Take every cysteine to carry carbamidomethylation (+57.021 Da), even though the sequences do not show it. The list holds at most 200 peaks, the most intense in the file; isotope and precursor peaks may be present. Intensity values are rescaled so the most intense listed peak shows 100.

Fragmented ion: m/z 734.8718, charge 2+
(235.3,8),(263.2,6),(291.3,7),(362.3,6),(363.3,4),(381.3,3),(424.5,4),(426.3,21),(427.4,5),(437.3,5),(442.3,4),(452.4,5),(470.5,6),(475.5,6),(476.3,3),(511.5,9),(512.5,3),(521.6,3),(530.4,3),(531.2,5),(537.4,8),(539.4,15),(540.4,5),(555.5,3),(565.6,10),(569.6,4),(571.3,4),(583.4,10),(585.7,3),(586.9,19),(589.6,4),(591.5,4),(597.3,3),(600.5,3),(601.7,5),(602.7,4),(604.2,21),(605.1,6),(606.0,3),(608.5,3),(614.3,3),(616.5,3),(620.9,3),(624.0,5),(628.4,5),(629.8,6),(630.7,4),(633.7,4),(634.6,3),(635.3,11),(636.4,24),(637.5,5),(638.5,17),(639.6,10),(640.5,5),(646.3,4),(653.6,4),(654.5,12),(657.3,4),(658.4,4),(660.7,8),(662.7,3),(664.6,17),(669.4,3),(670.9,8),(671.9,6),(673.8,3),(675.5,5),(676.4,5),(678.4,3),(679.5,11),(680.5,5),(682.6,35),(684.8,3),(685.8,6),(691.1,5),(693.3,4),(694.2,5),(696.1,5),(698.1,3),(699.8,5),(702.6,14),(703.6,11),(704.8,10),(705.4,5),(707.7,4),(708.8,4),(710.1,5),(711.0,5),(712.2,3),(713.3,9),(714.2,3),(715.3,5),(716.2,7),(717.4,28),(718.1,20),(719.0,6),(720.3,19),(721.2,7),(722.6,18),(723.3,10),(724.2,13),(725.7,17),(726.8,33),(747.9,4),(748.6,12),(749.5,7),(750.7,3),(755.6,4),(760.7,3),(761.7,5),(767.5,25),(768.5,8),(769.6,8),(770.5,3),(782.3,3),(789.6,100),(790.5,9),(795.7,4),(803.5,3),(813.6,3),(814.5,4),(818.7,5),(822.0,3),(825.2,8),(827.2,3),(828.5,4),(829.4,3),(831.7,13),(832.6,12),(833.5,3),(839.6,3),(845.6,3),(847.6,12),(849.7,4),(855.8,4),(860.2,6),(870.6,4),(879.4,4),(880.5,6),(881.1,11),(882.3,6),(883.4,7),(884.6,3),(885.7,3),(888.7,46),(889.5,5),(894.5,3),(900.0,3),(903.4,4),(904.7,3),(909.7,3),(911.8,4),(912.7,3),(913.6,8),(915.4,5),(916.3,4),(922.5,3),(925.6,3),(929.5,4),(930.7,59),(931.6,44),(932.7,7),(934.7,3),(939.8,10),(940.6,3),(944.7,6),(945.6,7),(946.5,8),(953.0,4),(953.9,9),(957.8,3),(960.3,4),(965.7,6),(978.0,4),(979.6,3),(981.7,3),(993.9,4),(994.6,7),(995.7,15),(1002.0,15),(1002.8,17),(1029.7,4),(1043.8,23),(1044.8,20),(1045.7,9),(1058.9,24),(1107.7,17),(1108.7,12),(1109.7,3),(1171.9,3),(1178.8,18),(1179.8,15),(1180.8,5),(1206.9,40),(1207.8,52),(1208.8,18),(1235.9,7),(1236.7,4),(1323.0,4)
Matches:
  VYYLYEYLAGSK - almost certain, 99%
Molecular formula: C72H101N13O20
Theoretical neutral mass: 1467.7286 Da
Error: +0.3 ppm
Explained intensity: 25%
Bond coverage: 8 of 11
Neutral mass: 1467.729 Da
Annotated peaks:
- 235.3: a2
- 291.3: y3
- 362.3: y4
- 426.3: b3
- 427.4: b3 13C
- 475.5: y5
- 511.5: a4
- 539.4: b4
- 540.4: b4 13C
- 604.2: y10++
- 638.5: y6
- 702.6: b5
- 767.5: y7
- 768.5: y7 13C
- 813.6: b6-H2O
- 831.7: b6
- 930.7: y8
- 931.6: y8 13C
- 994.6: b7
- 1043.8: y9
- 1044.8: y9 13C
- 1107.7: b8
- 1108.7: b8 13C
- 1178.8: b9
- 1179.8: b9 13C
- 1206.9: y10

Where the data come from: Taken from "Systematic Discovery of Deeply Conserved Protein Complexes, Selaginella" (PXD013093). Sample from Selaginella moellendorffii. Sample conditions: run type: fraction series; material: green tissue; extract: native protein extract, size exclusion chromatography; fraction: SEC fraction 30. Protease for the digest: trypsin. Instrument: Orbitrap Fusion Lumos. Low-resolution MS/MS; allow 0.5 m/z on fragment masses.